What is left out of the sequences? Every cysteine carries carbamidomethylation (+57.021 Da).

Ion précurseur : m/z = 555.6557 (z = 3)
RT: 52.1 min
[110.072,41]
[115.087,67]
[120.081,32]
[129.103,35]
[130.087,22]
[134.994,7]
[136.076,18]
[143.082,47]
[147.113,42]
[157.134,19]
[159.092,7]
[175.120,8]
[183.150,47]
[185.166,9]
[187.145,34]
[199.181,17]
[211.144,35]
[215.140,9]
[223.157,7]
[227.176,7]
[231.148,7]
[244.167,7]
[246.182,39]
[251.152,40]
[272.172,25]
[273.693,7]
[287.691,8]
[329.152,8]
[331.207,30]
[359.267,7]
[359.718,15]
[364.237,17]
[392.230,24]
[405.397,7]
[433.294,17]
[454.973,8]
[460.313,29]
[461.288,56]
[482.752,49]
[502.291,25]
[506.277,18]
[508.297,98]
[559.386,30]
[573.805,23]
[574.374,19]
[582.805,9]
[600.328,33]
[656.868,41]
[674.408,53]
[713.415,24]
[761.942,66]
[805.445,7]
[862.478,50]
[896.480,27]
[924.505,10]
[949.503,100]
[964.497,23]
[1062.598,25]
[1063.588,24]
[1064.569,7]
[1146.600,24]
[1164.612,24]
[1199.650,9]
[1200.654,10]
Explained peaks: 147.113 y1 +K; 246.182 y2 +V; 359.267 y3 +I; 460.313 y4 +T; 559.386 y5 +V; 674.408 y6 +D; 805.445 y7 +M; 862.478 y8 +G; 949.503 y9 +S; 1062.598 y10 +L; 1199.650 y11 +H; 600.328 y11++; 656.868 y12++ +L; 713.415 y13++ +I; 761.942 y14++ +P; 508.297 y14+++; 143.082 b2 +AA; 129.103 y1-H2O; 130.087 y1-NH3; 115.087 a2; 183.150 PI-CO internal; 187.145 TI-CO internal; 199.181 IL-CO internal; 211.144 PI internal; 215.140 TI internal; 223.157 LH-CO internal; 227.176 IL internal; 251.152 LH internal; 364.237 ILH internal; 461.288 PILH internal; 574.374 PILHL internal; 110.072 Imm-H; 1200.654 y11 isotope
Best hit: AAPILHLSGMDVTIVK - 99%
Modified residues: none
Chemical formula: C75H129N19O21S
Theoretical neutral mass: 1663.9331 Da
Error: +7.3 ppm
Protein: Acylglycerol kinase, mitochondrial (AGK, Q53H12)
Organism: Homo sapiens
Residues whose order the peaks leave open: none

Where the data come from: The sample is from Homo sapiens. Method used for fragmentation: HCD.